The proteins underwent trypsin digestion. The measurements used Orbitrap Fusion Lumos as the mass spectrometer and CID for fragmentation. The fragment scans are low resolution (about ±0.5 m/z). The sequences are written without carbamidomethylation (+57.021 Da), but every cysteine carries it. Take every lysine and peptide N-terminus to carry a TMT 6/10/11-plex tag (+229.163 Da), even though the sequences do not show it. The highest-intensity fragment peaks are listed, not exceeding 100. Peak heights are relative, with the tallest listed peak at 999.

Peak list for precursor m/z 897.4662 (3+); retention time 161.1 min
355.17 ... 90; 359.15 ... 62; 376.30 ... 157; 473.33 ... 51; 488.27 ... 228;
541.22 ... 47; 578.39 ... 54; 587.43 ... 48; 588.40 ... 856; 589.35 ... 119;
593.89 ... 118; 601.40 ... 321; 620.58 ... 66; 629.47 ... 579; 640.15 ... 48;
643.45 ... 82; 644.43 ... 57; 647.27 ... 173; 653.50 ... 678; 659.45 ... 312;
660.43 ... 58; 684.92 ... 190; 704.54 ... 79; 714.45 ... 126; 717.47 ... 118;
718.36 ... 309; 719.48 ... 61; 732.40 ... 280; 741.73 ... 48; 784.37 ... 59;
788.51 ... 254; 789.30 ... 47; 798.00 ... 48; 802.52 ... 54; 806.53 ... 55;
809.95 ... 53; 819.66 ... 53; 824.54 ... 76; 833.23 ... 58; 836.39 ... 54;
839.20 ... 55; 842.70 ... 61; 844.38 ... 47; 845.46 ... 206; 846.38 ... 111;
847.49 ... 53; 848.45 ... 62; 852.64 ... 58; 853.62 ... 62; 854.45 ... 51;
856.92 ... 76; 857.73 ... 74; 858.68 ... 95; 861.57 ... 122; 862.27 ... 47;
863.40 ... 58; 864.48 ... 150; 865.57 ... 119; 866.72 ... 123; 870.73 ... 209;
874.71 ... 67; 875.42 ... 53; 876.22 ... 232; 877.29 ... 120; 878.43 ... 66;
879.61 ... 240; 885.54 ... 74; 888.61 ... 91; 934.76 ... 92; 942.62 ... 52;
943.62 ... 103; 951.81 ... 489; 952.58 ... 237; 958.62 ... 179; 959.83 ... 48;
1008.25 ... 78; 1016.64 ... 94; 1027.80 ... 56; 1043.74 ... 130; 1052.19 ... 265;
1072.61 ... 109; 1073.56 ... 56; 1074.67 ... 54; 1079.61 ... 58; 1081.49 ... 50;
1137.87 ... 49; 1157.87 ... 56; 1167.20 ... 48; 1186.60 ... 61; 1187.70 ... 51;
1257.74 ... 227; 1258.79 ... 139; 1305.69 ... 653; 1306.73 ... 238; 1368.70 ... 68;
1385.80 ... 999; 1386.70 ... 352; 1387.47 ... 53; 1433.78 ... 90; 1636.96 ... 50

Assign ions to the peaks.
376.30 -> y1; 588.40 -> y3; 659.45 -> y4; 788.51 -> y5; 1079.61 -> y7; 1305.69 -> y9; 653.50 -> y9²⁺; 1433.78 -> y10; 717.47 -> y10²⁺; 809.95 -> y12²⁺; 643.45 -> b4; 714.45 -> b5; 845.46 -> b6; 958.62 -> b7; 1072.61 -> b8; 1186.60 -> b9; 593.89 -> b9²⁺; 1257.74 -> b10; 629.47 -> b10²⁺; 1385.80 -> b11; 806.53 -> b13²⁺; 870.73 -> b14²⁺; 951.81 -> b15²⁺; 1016.64 -> b16²⁺; 1052.19 -> b17²⁺; 473.33 -> y2-H2O; 861.57 -> b14-H2O²⁺; 589.35 -> y3 isotope; 660.43 -> y4 isotope; 846.38 -> b6 isotope; 1073.56 -> b8 isotope; 1187.70 -> b9 isotope; 1258.79 -> b10 isotope; 1306.73 -> y9 isotope; 1386.70 -> b11 isotope

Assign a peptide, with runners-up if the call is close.
1. TLAQAMLNNAQPEQYEAPDK - 0.99